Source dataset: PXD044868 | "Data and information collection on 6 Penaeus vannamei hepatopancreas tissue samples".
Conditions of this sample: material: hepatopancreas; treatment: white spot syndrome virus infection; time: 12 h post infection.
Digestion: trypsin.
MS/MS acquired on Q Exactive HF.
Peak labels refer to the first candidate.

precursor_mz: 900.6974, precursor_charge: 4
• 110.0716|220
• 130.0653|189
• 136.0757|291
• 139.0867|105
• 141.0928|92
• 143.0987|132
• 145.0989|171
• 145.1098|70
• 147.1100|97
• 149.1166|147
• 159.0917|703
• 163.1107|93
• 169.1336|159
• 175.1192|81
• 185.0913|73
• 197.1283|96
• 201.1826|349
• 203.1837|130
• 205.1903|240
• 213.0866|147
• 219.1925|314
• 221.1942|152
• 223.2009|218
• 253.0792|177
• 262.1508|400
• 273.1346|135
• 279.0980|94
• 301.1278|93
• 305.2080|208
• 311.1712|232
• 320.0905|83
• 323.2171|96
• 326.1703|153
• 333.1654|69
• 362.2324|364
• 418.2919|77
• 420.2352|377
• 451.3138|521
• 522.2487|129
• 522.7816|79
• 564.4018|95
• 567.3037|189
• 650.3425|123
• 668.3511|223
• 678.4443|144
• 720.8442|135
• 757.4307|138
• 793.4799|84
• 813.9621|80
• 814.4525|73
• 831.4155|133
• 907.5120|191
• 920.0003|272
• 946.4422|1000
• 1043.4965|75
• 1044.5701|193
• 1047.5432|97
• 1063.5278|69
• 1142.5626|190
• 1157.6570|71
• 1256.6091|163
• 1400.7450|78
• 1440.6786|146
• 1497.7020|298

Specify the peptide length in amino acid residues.
Residues: 25.

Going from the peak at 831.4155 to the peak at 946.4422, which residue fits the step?
Measured gap 115.0267 versus residue mass 115.0269: a match to aspartate (D).

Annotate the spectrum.
946.4422 b5, 159.0917 immonium W, 451.3138 y1, 420.2352 b1, 136.0757 immonium Y, 920.0003 y13^2, 311.1712 int PVN, 668.3511 b3, 110.0716 immonium H, 1044.5701 y6, 907.5120 y5, 1142.5626 b7, 567.3037 b2, 1256.6091 b8, 169.1336 int PV-CO, 326.1703 int PDL, 213.0866 int DP, 678.4443 y3, 273.1346 int NW-CO, 831.4155 b4, 650.3425 b3-H2O, 197.1283 int PV, 564.4018 y2, 279.0980 int YD, 301.1278 int NW, 793.4799 y4, 320.0905 int GDM(+15.99), 813.9621 y11^2, 522.7816 y6^2, 1400.7450 y9, 1043.4965 b6, 185.0913 int DP-CO, 1157.6570 y7

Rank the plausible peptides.
(+304.21)-DFTYDPVNWGDM(+15.99)PDLINELHNDNIK(+304.21)
Confidence in the match: high, 99%

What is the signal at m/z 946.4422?
m/z 946.4422 is due to b5, that is, the first 5 residues (DFTYD), charge 1+.

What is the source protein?
Alpha glucosidase (C7M84_017722, A0A423SJF6), residues 354 to 378.

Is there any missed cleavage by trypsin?
Zero.

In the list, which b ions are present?
b1, b2, b3, b4, b5, b6, b7 and b8.